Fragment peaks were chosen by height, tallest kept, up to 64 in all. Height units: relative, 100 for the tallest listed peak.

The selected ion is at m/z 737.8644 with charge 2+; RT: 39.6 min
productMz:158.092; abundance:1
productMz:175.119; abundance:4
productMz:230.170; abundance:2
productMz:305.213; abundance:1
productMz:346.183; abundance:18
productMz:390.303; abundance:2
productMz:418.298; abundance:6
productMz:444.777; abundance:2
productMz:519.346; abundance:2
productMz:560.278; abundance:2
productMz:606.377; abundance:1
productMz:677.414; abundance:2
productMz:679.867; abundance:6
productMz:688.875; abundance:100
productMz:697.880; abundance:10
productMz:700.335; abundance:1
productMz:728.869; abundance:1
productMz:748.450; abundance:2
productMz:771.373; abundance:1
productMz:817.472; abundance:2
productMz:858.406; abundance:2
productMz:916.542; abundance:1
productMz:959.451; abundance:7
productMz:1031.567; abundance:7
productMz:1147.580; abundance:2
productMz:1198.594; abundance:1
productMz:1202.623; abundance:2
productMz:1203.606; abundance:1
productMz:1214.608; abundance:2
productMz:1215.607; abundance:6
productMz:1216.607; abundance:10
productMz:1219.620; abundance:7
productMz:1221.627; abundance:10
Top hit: (+304.21)-LTSAAS(+79.97)VDGNR
Probability: 99%
Modified residues: a TMTpro tag on the N-terminus and phosphorylation on S6
Molecular formula: C51[13C]7H101N16[15N]2O24P
Error: -0.5 ppm
Intensity explained: 73%
Cleavages seen: 8 of 10
From protein: Protein NDRG2 (NDRG2, Q9UN36)
Position in protein: 333-343
Species: Homo sapiens
Specificity: one end was not made by the enzyme
Ions assigned:
productMz:158.092; abundance:1; label:y1-17
productMz:175.119; abundance:4; label:y1
productMz:230.170; abundance:2; label:unassigned
productMz:305.213; abundance:1; label:cleaved tag
productMz:346.183; abundance:18; label:y3
productMz:390.303; abundance:2; label:a1
productMz:418.298; abundance:6; label:b1
productMz:444.777; abundance:2; label:unassigned
productMz:519.346; abundance:2; label:b2
productMz:560.278; abundance:2; label:y5
productMz:606.377; abundance:1; label:b3
productMz:677.414; abundance:2; label:b4
productMz:679.867; abundance:6; label:unassigned
productMz:688.875; abundance:100; label:p-98^2
productMz:697.880; abundance:10; label:unassigned
productMz:700.335; abundance:1; label:y7-98
productMz:728.869; abundance:1; label:unassigned
productMz:748.450; abundance:2; label:b5
productMz:771.373; abundance:1; label:y8-98
productMz:817.472; abundance:2; label:b6-98
productMz:858.406; abundance:2; label:y9-98
productMz:916.542; abundance:1; label:b7-98
productMz:959.451; abundance:7; label:y10-98
productMz:1031.567; abundance:7; label:b8-98
productMz:1147.580; abundance:2; label:unassigned
productMz:1198.594; abundance:1; label:unassigned
productMz:1202.623; abundance:2; label:b10-98
productMz:1203.606; abundance:1; label:unassigned
productMz:1214.608; abundance:2; label:unassigned
productMz:1215.607; abundance:6; label:unassigned
productMz:1216.607; abundance:10; label:unassigned
productMz:1219.620; abundance:7; label:unassigned
productMz:1221.627; abundance:10; label:unassigned

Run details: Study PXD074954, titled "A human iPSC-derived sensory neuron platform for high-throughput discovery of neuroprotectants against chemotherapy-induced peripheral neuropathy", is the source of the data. The sample originates from Homo sapiens. SDS lysis, reduction/alkylation, methanol/chloroform precipitation, Lys-C/trypsin digestion, Fe-NTA phosphopeptide enrichment, TMTpro 18plex labelling, high-pH reversed-phase fractionation into 24 fractions, LC-MS/MS on Orbitrap Ascend. Conditions of this sample: run type: fraction series; extract: Fe-NTA phosphopeptide enrichment; fraction: 4. Proteolysis: trypsin. Acquisition: HCD on Orbitrap Ascend.